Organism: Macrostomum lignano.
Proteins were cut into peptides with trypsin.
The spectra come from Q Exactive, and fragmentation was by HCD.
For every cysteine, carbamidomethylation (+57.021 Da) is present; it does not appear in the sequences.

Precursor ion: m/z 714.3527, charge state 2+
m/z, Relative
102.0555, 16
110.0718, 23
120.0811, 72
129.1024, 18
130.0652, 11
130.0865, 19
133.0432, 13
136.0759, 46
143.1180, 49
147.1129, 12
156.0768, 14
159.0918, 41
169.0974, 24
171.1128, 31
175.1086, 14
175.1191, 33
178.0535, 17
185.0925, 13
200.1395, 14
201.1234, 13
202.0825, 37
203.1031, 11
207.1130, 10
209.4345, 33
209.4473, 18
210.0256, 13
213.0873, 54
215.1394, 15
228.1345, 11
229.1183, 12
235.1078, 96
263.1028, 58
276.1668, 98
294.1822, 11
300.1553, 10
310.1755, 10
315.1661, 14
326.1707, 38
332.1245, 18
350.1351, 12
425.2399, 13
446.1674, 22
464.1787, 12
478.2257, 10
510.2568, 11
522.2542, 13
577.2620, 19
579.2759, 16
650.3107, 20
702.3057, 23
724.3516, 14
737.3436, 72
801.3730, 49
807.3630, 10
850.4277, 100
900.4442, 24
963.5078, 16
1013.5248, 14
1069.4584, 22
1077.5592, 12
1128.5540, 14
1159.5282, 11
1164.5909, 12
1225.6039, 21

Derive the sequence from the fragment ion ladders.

From precursor m/z 714.3527 and charge 2+, the neutral mass comes to 1426.691 Da.

Stepping through the y ions from the C-terminus, beginning from water plus a proton (19.018):
y1 175.1191: +156.1013 = R
y ion 702.3057: +527.1866 = a stretch that the mass alone does not identify
y ion 801.3730: +99.0673 = V
y ion 900.4442: +99.0712 = V
y ion 1013.5248: +113.0806 = L/I
y ion 1128.5540: +115.0292 = D
y ion 1225.6039: +97.0499 = P
Last y ion to MH+: 202.09 = a gap consistent with A + M, or T + T

Reading the b ions from the N-terminus, with a proton (1.007) as the start:
b2 203.1031: +202.0958 = a gap consistent with A + M, or T + T
b3 300.1553: +97.0522 = P

Partial sequence: [gap 202.0958]PDLVV[gap 527.1866]R. L stands for leucine or isoleucine, which have the same mass.

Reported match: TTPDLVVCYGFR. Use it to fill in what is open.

Gap 202.0958 -> TT (202.095)
Gap 527.1866 -> C[Carbamidomethyl]YGF (527.184)
Peptide mass: 1426.691 Da (calculated).

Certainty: 0.98
Peaks accounted for:
  120.0811 immonium F
  801.3730 y6
  136.0759 immonium Y
  326.1707 int(PDL)
  175.1191 y1
  900.4442 y7
  702.3057 y5
  1225.6039 y10
  1013.5248 y8
  1128.5540 y9
  175.1086 a2
  425.2399 int(PDLV)
  185.0925 b2-H2O
  133.0432 immonium C(cam)
  510.2568 b5-H2O
  203.1031 b2
  300.1553 b3
Likely also present: DFSNILSATSDTR/2 at m/z 713.84, with b2 263.1028, y2 276.1668, b3 350.1351, b4 464.1787, y4 478.2257, b5 577.2620, y5 579.2759, y6 650.3107, y7 737.3436, y8 850.4277, y9 963.5078, y10 1077.5592, y11 1164.5909